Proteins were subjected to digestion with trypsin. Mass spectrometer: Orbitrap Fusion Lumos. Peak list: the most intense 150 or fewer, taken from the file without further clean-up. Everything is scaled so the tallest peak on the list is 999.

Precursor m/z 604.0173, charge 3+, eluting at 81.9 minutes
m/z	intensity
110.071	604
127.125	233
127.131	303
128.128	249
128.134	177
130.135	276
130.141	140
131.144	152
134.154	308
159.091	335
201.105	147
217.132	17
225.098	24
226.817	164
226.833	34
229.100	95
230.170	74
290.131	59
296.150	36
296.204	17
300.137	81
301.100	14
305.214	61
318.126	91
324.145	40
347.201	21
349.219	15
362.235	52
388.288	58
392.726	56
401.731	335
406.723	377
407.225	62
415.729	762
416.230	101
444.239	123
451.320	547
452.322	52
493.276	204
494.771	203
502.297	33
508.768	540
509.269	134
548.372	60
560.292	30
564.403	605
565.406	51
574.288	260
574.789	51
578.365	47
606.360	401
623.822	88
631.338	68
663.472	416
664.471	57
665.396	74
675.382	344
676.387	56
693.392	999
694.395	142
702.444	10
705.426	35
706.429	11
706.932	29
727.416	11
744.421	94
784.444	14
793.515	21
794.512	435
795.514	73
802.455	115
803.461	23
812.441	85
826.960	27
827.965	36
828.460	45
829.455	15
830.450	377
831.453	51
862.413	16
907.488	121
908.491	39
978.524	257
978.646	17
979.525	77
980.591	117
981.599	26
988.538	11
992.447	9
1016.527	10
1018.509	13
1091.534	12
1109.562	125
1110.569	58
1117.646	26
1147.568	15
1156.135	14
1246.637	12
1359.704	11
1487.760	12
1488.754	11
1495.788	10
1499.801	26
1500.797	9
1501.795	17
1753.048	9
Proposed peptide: [TMTpro]-GMLSHWMVIK[TMTpro], 0.99
Precursor error: +0.6 ppm | Order taken from the database: none
Fragment ions: b4 = 693.392, b5++ = 415.729, y2 = 564.403, imm. H = 110.071, y1 = 451.320, b6++ = 508.768, y4 = 794.512, y3 = 663.472, b3 = 606.360, b5-H2O++ = 406.723, b5 = 830.450, b4-H2O = 675.382, imm. W = 159.091, reporter = 134.154, reporter = 127.131, reporter = 130.135, b7++ = 574.288, reporter = 128.128, reporter = 127.125, b2 = 493.276, reporter = 128.134, reporter = 131.144, b4 M+1 = 694.395, reporter = 130.141, b6++ M+1 = 509.269, y5 = 980.591, a5 = 802.455, b5++ M+1 = 416.230, int(WM) = 318.126, b8++ = 623.822, b5-H2O = 812.441, a4 = 665.396, y4 M+1 = 795.514, b5-H2O++ M+1 = 407.225, intact tag = 305.214, int(WM-CO) = 290.131, y3 M+1 = 664.471, b4-H2O M+1 = 676.387, y1 M+1 = 452.322, b1 = 362.235, b7++ M+1 = 574.789, b5 M+1 = 831.453, y2 M+1 = 565.406, a3 = 578.365, int(HW) = 324.145, int(HW-CO) = 296.150, y5 M+1 = 981.599, y6 = 1117.646, int(SH) = 225.098, a5 M+1 = 803.461, b7 = 1147.568, b8 = 1246.637, a6 = 988.538, b6 = 1016.527